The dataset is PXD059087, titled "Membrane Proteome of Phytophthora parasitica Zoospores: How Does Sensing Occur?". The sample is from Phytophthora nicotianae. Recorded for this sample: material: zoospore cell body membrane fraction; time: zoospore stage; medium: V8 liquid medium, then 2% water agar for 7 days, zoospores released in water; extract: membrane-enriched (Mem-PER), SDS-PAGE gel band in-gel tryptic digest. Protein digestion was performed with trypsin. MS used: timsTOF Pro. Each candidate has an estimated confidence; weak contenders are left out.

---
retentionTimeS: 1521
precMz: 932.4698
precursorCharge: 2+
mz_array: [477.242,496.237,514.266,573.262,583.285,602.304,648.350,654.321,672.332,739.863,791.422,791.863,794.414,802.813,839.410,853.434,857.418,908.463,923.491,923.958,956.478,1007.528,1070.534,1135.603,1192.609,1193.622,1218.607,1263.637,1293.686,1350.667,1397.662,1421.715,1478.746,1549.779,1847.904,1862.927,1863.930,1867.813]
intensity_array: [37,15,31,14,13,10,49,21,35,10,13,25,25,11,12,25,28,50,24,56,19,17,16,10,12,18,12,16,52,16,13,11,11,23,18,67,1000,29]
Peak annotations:
* 477.242 = y5
* 514.266 = b7
* 583.285 = b8-H2O
* 654.321 = b9-H2O
* 672.332 = b9
* 739.863 = y16^2
* 794.414 = y8
* 839.410 = b11-H2O
* 853.434 = y19^2
* 857.418 = b11
* 908.463 = y9
* 923.958 = parent-NH3^2
* 956.478 = b12
* 1007.528 = y10
* 1070.534 = b13
* 1135.603 = y11
* 1192.609 = y12
* 1193.622 = y12+i
* 1263.637 = y13
* 1350.667 = y14
* 1421.715 = y15
* 1478.746 = y16
* 1549.779 = y17
* 1863.930 = parent
Putative IDs: {"SAGVAGASAGQVNFGISGASR": "99%"}
Chemical formula: C77H126N26O28
Monoisotopic mass: 1862.9235 Da
Precursor error: +0.8 ppm
Explained intensity: 81%
Cleavages seen: 12 of 20
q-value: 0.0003
Measured neutral mass: 1862.925 Da
Residues the ladder does not order: S1-A2, G3-V4, F14-I16, S17-R21